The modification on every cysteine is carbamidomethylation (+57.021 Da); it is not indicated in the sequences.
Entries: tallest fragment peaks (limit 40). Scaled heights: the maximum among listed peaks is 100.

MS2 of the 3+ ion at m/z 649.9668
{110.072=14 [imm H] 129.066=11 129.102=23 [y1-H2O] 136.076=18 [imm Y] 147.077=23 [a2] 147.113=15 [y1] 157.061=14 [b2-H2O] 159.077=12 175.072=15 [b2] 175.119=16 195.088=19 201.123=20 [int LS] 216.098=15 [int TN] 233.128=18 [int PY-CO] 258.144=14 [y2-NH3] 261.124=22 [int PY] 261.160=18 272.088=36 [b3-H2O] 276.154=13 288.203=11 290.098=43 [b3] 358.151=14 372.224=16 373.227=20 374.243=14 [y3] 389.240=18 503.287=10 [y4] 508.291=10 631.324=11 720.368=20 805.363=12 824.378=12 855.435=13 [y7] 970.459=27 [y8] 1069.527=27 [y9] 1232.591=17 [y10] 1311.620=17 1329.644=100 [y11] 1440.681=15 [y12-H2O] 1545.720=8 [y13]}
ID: SSDLSEPYVDTNHEVQK - almost certain
Mods: none; Mass error: -3.7 ppm; Intensity explained: 68%; Bonds covered: 11 of 16; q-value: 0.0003; From protein: PDZ domain-containing protein (LOC100838681, A0A0Q3J471); Residues: 556-572; Protein's organism: Brachypodium distachyon; Neutral mass: 1946.879 Da

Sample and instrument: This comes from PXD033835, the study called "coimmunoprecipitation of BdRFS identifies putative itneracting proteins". This sample is of Brachypodium distachyon origin. Recorded for this sample: material: leaf; health: healthy; extract: co-immunoprecipitation eluate, in-gel trypsin digest. The proteins were cleaved with trypsin. Tandem mass spectra were obtained on Q Exactive HF. Fragment m/z values are singly charged equivalents where a charge could be assigned, and as recorded otherwise.